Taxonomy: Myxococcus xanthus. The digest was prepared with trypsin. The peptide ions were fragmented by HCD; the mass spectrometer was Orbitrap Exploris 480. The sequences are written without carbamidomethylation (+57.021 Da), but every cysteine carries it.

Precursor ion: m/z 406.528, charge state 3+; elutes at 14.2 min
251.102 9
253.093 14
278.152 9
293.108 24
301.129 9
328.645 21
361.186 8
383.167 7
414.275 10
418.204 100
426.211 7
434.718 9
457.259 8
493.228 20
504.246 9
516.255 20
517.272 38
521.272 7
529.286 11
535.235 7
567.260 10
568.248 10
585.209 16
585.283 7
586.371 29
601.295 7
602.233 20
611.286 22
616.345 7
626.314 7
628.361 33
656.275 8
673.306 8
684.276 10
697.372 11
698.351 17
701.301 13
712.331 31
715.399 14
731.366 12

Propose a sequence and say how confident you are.
WYHDVVGEGR
Confidence: 0.99

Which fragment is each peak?
mz,ion
361.186,y3
418.204,y4
426.211,y8-NH3^2
434.718,y8^2
516.255,y9^2
517.272,y5
602.233,b4
616.345,y6
673.306,a5
701.301,b5
731.366,y7